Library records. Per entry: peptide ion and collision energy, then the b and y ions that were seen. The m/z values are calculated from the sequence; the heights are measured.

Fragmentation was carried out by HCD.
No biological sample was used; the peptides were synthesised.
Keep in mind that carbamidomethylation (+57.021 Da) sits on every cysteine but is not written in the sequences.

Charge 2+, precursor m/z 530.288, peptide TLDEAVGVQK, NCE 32
147.113 40 y1
215.139 290 b2
275.171 160 y2
330.166 110 b3
374.240 50 y3
431.261 280 y4
459.209 10 b4
530.246 40 b5
530.330 270 y5
601.367 210 y6
730.409 200 y7
845.436 999 y8
958.520 40 y9

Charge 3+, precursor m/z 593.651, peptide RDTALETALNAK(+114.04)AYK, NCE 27
147.113 260 y1
310.176 150 y2
343.677 70 b6²⁺
381.213 180 y3
394.201 160 b7²⁺
404.719 70 y6²⁺
429.719 130 b8²⁺
444.220 240 b4
461.261 190 y7²⁺
486.261 60 b9²⁺
496.780 50 y8²⁺
547.304 120 y9²⁺
557.304 440 b5
578.801 80 b11²⁺
623.351 250 y4
686.347 539 b6
694.388 350 y5
787.394 330 b7
808.431 999 y6
858.432 819 b8
921.515 509 y7
971.516 180 b9
992.552 180 y8
1093.600 90 y9

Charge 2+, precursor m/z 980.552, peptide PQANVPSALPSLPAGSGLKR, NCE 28
175.119 50 y1
226.119 170 b2
297.156 160 b3
411.199 270 b4
510.267 669 b5
607.320 20 b6
694.352 20 b7
725.922 70 y15²⁺
765.389 160 b8
785.463 190 y8
832.478 20 y17²⁺
867.997 70 y18²⁺
878.473 170 b9
898.547 30 y9
932.026 20 y19²⁺
985.579 20 y10
1082.632 569 y11
1175.642 50 b12
1195.716 80 y12
1266.753 30 y13
1353.785 40 y14
1450.838 999 y15
1549.906 40 y16
1663.949 10 y17

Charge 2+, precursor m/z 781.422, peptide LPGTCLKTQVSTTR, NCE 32
175.119 70 y1
211.144 50 b2
268.166 20 b3
369.213 20 b4
377.214 20 y3
464.246 90 y4
529.244 70 b5
563.315 60 y5
597.319 70 y10²⁺
642.328 20 b6
647.843 100 y11²⁺
676.354 130 y12²⁺
691.373 100 y6
724.880 999 y13²⁺
770.423 40 b7
792.421 320 y7
920.516 240 y8
1033.600 150 y9
1193.631 110 y10
1294.678 20 y11
1351.700 200 y12
1448.753 20 y13

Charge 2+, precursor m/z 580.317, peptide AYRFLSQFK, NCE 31
147.113 380 y1
294.181 476 y2
391.209 95 b3
509.272 143 y4
651.361 238 b5
738.393 238 b6
769.424 95 y6
866.452 999 b7
1013.520 428 b8

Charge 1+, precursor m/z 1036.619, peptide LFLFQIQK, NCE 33
147.113 50 y1
261.160 999 b2
275.171 200 y2
374.244 789 b3
388.255 360 y3
516.314 240 y4
521.312 270 b4
649.371 480 b5
663.382 340 y5
762.455 140 b6
776.466 200 y6
923.535 60 y7

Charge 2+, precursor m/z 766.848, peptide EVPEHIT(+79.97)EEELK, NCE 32
147.113 290 y1
229.118 130 b2
260.197 350 y2
389.239 70 y3
518.282 80 y4
539.744 250 y8²⁺
592.273 70 b5
647.325 150 y5
652.792 999 y10²⁺
702.326 70 y11²⁺
828.339 60 y6
941.423 50 y7
1078.482 110 y8
1304.577 150 y10

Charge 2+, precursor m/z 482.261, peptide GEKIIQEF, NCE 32
166.086 999 y1
187.071 100 b2
295.129 40 y2
315.166 160 b3
335.200 10 b6²⁺
423.187 30 y3
428.250 619 b4
541.334 290 b5
669.393 130 b6
777.451 70 y6
798.436 60 b7

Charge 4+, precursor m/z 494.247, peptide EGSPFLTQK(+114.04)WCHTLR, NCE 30
175.119 190 y1
187.071 60 b2
263.658 60 y4²⁺
288.203 90 y2
343.674 70 y5²⁺
372.191 30 y7³⁺
389.251 230 y3
436.713 230 y6²⁺
448.559 220 y9³⁺
486.254 120 y10³⁺
518.225 100 b5
526.310 250 y4
535.277 100 y11³⁺
557.782 599 y7²⁺
567.628 699 y12³⁺
596.638 60 y13³⁺
621.812 240 y8²⁺
631.309 40 b6
672.336 999 y9²⁺
686.340 220 y5
728.878 410 y10²⁺
802.412 280 y11²⁺
872.420 240 y6
1114.557 50 y7

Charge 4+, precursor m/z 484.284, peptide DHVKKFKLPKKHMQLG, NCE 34
189.123 383 y2
253.093 999 b2
304.679 133 b5²⁺
317.182 17 y3
352.162 300 b3
365.222 17 b9³⁺
378.214 83 b6²⁺
407.920 50 b10³⁺
442.261 233 b7²⁺
442.929 17 y11³⁺
450.619 17 b11³⁺
469.766 100 y8²⁺
496.305 67 b12³⁺
498.803 316 b8²⁺
528.325 67 y13³⁺
539.985 150 b13³⁺
561.348 83 y14³⁺
582.671 250 b14³⁺
585.281 50 y5
590.355 50 y10²⁺
608.352 50 b5
620.366 33 b15³⁺
663.889 33 y11²⁺
727.937 33 y12²⁺
938.524 33 y8
996.599 33 b8

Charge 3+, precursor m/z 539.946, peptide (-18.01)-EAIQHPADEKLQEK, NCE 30
147.113 120 y1
183.076 40 b2
259.153 20 y4²⁺
276.155 80 y2
296.160 110 b3
323.200 90 y5²⁺
387.721 559 y6²⁺
404.214 70 y3
424.219 40 b4
445.235 60 y7²⁺
480.753 40 y8²⁺
517.298 300 y4
529.280 999 y9²⁺
561.278 290 b5
597.809 559 y10²⁺
607.812 30 b11²⁺
645.393 60 y5
658.331 10 b6
661.839 120 y11²⁺
671.841 20 b12²⁺
718.381 50 y12²⁺
729.368 30 b7
736.362 30 b13²⁺
774.436 40 y6
844.395 400 b8
889.463 50 y7
960.500 40 y8
973.437 90 b9
1057.552 120 y9
1101.532 10 b10

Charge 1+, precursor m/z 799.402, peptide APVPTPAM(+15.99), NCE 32
166.053 100 y1
169.097 120 b2
237.090 60 y2
268.166 110 b3
334.143 999 y3
365.218 40 b4
435.191 60 y4
466.266 110 b5
532.244 569 y5
631.312 30 y6
634.356 20 b7
728.365 10 y7

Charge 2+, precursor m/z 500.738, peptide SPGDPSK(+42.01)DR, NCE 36
175.119 100 y1
185.092 130 b2
242.114 70 b3
290.146 20 y2
322.672 100 y5²⁺
357.140 130 b4
457.222 150 y8²⁺
460.251 20 y3
547.283 90 y4
644.336 999 y5
759.363 70 y6
816.385 220 y7

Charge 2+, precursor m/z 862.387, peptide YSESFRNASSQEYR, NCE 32
175.119 333 y1
338.182 999 y2
672.818 500 y11²⁺
769.348 166 y6
954.428 333 y8
1386.592 666 b12